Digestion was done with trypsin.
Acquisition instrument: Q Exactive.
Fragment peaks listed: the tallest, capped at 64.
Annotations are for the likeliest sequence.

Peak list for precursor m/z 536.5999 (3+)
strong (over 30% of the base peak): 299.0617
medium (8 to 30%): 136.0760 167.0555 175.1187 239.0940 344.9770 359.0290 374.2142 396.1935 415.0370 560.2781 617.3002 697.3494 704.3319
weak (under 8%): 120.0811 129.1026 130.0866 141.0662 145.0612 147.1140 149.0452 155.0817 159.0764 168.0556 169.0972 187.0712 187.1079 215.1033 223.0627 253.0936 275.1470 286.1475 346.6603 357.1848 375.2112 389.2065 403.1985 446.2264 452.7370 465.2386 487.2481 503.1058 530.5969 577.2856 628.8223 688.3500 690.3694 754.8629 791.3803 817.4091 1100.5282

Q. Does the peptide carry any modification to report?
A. No modification to report.

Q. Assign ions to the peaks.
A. {"y1": 175.1187, "y3": 374.2142, "y5": 560.2781, "y6": 617.3002, "y7": 704.3319, "y8": 817.4091, "y11": 1100.5282, "y12 2+": 628.8223, "y13 2+": 697.3494, "y13 3+": 465.2386, "y14 2+": 754.8629, "b2": 215.1033, "b7": 791.3803, "b7 2+": 396.1935, "b8 2+": 452.7370, "y2-NH3": 286.1475, "y3-NH3": 357.1848, "y13-H2O 2+": 688.3500, "b9-H2O 2+": 487.2481, "a2": 187.1079, "p-H2O 3+": 530.5969}

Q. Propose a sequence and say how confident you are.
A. VDHRPGELSGGEAQR, 99%